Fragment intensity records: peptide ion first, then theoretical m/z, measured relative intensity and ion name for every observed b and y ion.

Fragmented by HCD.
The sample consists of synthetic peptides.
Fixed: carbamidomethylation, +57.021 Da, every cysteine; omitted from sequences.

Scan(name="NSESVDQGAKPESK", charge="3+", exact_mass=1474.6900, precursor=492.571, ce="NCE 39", msms={147.113: (160, "y_1"), 202.082: (170, "b_2"), 230.624: (10, "y_4++"), 234.145: (639, "y_2"), 331.125: (10, "b_3"), 358.701: (20, "y_7++"), 363.187: (50, "y_3"), 422.730: (80, "y_8++"), 460.240: (999, "y_4"), 480.243: (160, "y_9++"), 529.777: (40, "y_10++"), 573.293: (70, "y_11++"), 588.335: (160, "y_5"), 659.372: (60, "y_6"), 681.331: (20, "y_13++"), 716.394: (320, "y_7"), 844.452: (40, "y_8"), 959.479: (200, "y_9")})

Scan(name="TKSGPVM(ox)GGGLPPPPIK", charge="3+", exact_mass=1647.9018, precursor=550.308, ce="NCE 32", msms={147.113: (50, "y_1"), 230.150: (60, "b_2"), 276.181: (50, "y_5++"), 324.708: (500, "y_6++"), 357.250: (60, "y_3"), 359.184: (20, "b_7++"), 374.203: (20, "b_4"), 444.716: (20, "b_10++"), 454.302: (350, "y_4"), 501.258: (30, "b_11++"), 551.355: (340, "y_5"), 570.325: (80, "b_6"), 648.408: (999, "y_6"), 717.360: (30, "b_7"), 818.513: (30, "y_8"), 831.403: (20, "b_9"), 875.535: (30, "y_9"), 888.424: (190, "b_10"), 932.556: (110, "y_10"), 1001.508: (90, "b_11")})

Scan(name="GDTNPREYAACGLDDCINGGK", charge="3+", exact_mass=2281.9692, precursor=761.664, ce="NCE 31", msms={147.113: (130, "y_1"), 204.134: (90, "y_2"), 261.156: (260, "y_3"), 274.103: (50, "b_3"), 375.199: (400, "y_4"), 488.283: (150, "y_5"), 502.725: (70, "b_9++"), 538.244: (50, "b_10++"), 604.755: (110, "y_11++"), 641.300: (100, "b_6"), 648.313: (330, "y_6"), 763.340: (400, "y_7"), 770.343: (80, "b_7"), 878.367: (999, "y_8"), 933.406: (140, "b_8"), 948.422: (250, "y_17++"), 991.451: (220, "y_9"), 1004.443: (410, "b_9"), 1005.444: (220, "y_18++"), 1048.473: (799, "y_10"), 1075.480: (569, "b_10"), 1208.503: (150, "y_11"), 1235.511: (80, "b_11"), 1279.541: (80, "y_12"), 1292.532: (200, "b_12"), 1635.670: (60, "b_15")})

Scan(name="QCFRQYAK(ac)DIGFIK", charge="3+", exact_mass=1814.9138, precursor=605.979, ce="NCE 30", msms={147.113: (679, "y_1"), 260.197: (330, "y_2"), 289.096: (110, "b_2"), 296.637: (30, "b_4++"), 360.666: (30, "b_5++"), 407.265: (90, "y_3"), 431.755: (200, "y_7++"), 442.198: (40, "b_6++"), 464.287: (450, "y_4"), 467.274: (40, "y_8++"), 577.371: (709, "y_5"), 592.266: (140, "b_4"), 620.282: (170, "b_9++"), 690.885: (320, "y_11++"), 692.398: (989, "y_6"), 705.335: (140, "b_11++"), 720.325: (110, "b_5"), 764.420: (999, "y_12++"), 835.411: (40, "b_13++"), 844.435: (529, "y_13++"), 862.503: (899, "y_7"), 883.388: (40, "b_6"), 933.540: (559, "y_8"), 954.425: (789, "b_7"), 1096.604: (80, "y_9")})

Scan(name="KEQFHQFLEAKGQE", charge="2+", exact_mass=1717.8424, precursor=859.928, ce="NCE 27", msms={333.140: (133, "y_3"), 386.203: (133, "b_3"), 461.235: (599, "y_4"), 473.233: (133, "b_7++"), 532.273: (533, "y_5"), 533.272: (200, "b_4"), 594.296: (266, "b_9++"), 629.814: (400, "b_10++"), 661.315: (200, "y_6"), 670.331: (466, "b_5"), 693.862: (799, "b_11++"), 722.373: (466, "b_12++"), 774.399: (266, "y_7"), 786.402: (999, "b_13++"), 795.881: (333, "y_13++"), 798.389: (333, "b_6"), 921.468: (200, "y_8"), 945.458: (266, "b_7"), 1049.526: (200, "y_9"), 1058.542: (333, "b_8"), 1186.585: (200, "y_10"), 1187.584: (533, "b_9"), 1258.621: (333, "b_10"), 1386.716: (67, "b_11")})

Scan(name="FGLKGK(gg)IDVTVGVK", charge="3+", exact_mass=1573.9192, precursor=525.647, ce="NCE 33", msms={147.113: (360, "y_1"), 205.097: (190, "b_2"), 246.181: (70, "y_2"), 303.203: (270, "y_3"), 318.181: (60, "b_3"), 402.271: (230, "y_4"), 446.276: (40, "b_4"), 487.277: (50, "b_8++"), 503.319: (589, "y_5"), 565.332: (40, "y_10++"), 602.387: (450, "y_6"), 629.380: (420, "y_11++"), 685.922: (609, "y_12++"), 714.433: (999, "y_13++"), 717.414: (799, "y_7"), 745.436: (140, "b_6"), 830.498: (280, "y_8"), 858.520: (50, "b_7"), 1072.615: (90, "b_9"), 1129.658: (140, "y_10")})

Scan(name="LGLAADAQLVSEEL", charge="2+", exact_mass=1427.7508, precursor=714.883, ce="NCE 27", msms={132.102: (655, "y_1"), 171.113: (86, "b_2"), 261.145: (775, "y_2"), 284.197: (241, "b_3"), 355.234: (224, "b_4"), 390.187: (103, "y_3"), 426.271: (190, "b_5"), 477.219: (586, "y_4"), 541.298: (190, "b_6"), 576.288: (276, "y_5"), 612.335: (172, "b_7"), 689.372: (172, "y_6"), 740.394: (672, "b_8"), 817.430: (103, "y_7"), 853.478: (999, "b_9"), 952.546: (947, "b_10"), 1039.578: (138, "b_11"), 1168.621: (207, "b_12"), 1297.663: (190, "b_13")})